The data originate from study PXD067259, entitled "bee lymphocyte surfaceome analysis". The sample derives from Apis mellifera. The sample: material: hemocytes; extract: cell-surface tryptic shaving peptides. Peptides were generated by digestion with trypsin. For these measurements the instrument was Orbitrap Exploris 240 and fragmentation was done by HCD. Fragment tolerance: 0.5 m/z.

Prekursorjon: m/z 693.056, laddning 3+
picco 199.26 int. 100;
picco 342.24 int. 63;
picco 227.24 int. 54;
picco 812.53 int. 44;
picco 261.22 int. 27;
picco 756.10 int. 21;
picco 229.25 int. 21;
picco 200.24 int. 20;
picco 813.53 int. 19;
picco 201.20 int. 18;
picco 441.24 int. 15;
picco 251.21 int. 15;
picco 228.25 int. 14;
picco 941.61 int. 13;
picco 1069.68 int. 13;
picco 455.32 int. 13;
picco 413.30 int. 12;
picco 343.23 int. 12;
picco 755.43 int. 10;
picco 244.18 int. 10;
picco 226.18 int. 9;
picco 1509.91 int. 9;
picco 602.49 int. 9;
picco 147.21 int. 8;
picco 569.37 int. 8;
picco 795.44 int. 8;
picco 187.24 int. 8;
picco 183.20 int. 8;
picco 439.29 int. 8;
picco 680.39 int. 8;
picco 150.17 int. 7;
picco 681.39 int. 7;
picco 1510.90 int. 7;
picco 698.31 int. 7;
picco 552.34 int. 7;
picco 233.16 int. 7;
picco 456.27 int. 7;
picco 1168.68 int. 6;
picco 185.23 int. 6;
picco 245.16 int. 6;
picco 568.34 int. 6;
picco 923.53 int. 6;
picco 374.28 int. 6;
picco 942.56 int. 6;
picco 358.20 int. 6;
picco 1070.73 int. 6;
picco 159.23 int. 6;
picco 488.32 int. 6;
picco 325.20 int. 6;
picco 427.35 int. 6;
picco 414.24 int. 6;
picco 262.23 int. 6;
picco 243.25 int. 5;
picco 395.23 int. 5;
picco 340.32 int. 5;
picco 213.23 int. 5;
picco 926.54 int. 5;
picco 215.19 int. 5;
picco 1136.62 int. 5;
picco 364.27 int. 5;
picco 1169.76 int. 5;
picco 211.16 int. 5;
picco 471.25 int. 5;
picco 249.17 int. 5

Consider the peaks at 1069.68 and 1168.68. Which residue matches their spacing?
The gap is 99.00, which matches valine (V), residue mass 99.07.

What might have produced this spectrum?
ILLDLPEDVKEPLNNINK
Posterior probability: 0.99

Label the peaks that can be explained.
199.26  a2
227.24  b2
812.53  y7
261.22  y2
813.53  y7 isotope
941.61  y8
1069.68  y9
455.32  b4
755.43  y13^2+
244.18  y2-17
1509.91  y13
602.49  y5
147.21  y1
1510.90  y13 isotope
1168.68  y10
568.34  b5
923.53  y8-18
374.28  y3
942.56  y8 isotope
358.20  y6^2+
1070.73  y9 isotope
488.32  y4
427.35  a4
243.25  y2-18
340.32  b3
1136.62  b10
1169.76  y10 isotope

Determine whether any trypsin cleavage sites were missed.
Missed cleavage count: 1; located after K10.